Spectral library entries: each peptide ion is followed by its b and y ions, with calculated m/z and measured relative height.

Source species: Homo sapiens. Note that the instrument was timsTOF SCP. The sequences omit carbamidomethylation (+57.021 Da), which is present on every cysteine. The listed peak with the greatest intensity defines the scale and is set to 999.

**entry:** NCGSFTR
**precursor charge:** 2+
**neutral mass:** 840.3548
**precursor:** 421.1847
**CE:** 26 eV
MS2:
{727.319, 999} <y6>
{567.289, 685} <y5>
{510.267, 423} <y4>
{423.235, 358} <y3>
{419.134, 188} <b4>
{276.167, 501} <y2>
{275.081, 362} <b2>

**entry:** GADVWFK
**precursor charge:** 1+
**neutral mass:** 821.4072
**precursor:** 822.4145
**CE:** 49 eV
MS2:
{579.329, 386} <y4>
{529.241, 639} <b5>
{480.261, 377} <y3>
{343.161, 289} <b4>
{294.181, 596} <y2>
{244.093, 999} <b3>

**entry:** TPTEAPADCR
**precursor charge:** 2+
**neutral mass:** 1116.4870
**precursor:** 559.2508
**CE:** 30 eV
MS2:
{1016.447, 414} <y9>
{943.383, 507} <b9>
{919.394, 614} <y8>
{818.346, 64} <y7>
{689.304, 999} <y6>
{618.266, 978} <y5>
{521.214, 621} <y4>
{500.235, 728} <b5>
{450.177, 478} <y3>
{429.198, 478} <b4>
{335.150, 450} <y2>
{300.155, 442} <b3>

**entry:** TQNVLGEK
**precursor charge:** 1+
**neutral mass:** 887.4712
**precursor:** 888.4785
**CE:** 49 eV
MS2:
{787.431, 645} <y7>
{742.373, 770} <b7>
{659.372, 677} <y6>
{613.330, 916} <b6>
{556.309, 500} <b5>
{545.329, 801} <y5>
{446.261, 281} <y4>
{443.225, 999} <b4>
{344.156, 989} <b3>
{333.177, 666} <y3>

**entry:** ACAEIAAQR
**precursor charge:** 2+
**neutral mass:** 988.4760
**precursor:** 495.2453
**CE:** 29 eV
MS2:
{918.446, 485} <y8>
{758.416, 403} <y7>
{687.378, 999} <y6>
{687.313, 125} <b7>
{558.336, 414} <y5>
{445.252, 628} <y4>
{432.155, 203} <b4>
{374.215, 478} <y3>
{303.112, 603} <b3>
{232.075, 207} <b2>

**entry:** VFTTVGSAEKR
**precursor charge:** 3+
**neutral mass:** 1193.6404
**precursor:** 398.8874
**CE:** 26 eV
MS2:
{948.511, 255} <y9>
{847.463, 140} <y8>
{746.416, 298} <y7>
{647.347, 999} <y6>
{605.329, 218} <b6>
{590.326, 215} <y5>
{548.308, 266} <b5>
{503.294, 361} <y4>
{432.257, 249} <y3>
{348.192, 246} <b3>
{324.177, 235} <y6²⁺>
{303.214, 249} <y2>
{247.144, 312} <b2>

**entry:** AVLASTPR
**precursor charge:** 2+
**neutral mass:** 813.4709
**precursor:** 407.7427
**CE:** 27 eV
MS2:
{743.441, 176} <y7>
{644.373, 683} <y6>
{640.366, 110} <b7>
{531.289, 999} <y5>
{460.251, 413} <y4>
{373.219, 192} <y3>
{272.172, 158} <y2>

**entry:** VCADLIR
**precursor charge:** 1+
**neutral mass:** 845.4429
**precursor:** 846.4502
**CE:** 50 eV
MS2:
{747.382, 447} <y6>
{587.351, 675} <y5>
{559.254, 438} <b5>
{516.314, 552} <y4>
{446.170, 648} <b4>
{401.287, 798} <y3>
{331.143, 999} <b3>

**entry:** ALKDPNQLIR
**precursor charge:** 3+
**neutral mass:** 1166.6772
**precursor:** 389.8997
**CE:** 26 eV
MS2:
{855.468, 450} <y7>
{740.441, 999} <y6>
{643.389, 506} <y5>
{639.346, 457} <b6>
{529.346, 478} <y4>
{525.303, 542} <b5>
{428.250, 605} <b4>
{401.287, 647} <y3>
{384.206, 929} <b7²⁺>
{288.203, 795} <y2>

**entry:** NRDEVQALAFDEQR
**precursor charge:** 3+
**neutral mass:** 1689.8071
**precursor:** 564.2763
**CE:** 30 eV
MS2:
{1077.532, 49} <y9>
{997.506, 186} <b9>
{949.474, 387} <y8>
{926.469, 504} <b8>
{878.437, 323} <y7>
{813.385, 504} <b7>
{765.353, 999} <y6>
{742.348, 500} <b6>
{694.315, 930} <y5>
{614.289, 328} <b5>
{547.247, 118} <y4>
{515.221, 730} <b4>
{463.738, 416} <b8²⁺>
{432.220, 284} <y3>
{407.196, 500} <b7²⁺>
{371.678, 598} <b6²⁺>
{347.661, 485} <y5²⁺>
{307.648, 343} <b5²⁺>
{303.178, 220} <y2>

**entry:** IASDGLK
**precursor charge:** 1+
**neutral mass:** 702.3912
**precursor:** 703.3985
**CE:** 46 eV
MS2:
{590.314, 594} <y6>
{519.277, 715} <y5>
{444.209, 456} <b5>
{432.245, 698} <y4>
{387.187, 999} <b4>
{317.218, 973} <y3>
{260.197, 827} <y2>

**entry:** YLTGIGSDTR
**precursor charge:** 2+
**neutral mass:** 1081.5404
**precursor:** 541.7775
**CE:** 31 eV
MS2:
{919.484, 537} <y9>
{908.436, 349} <b9>
{807.388, 999} <b8>
{806.400, 731} <y8>
{705.353, 483} <y7>
{648.331, 523} <y6>
{548.308, 442} <b5>
{535.247, 570} <y5>
{478.226, 295} <y4>
{435.224, 302} <b4>
{391.194, 369} <y3>
{277.155, 483} <b2>
{276.167, 650} <y2>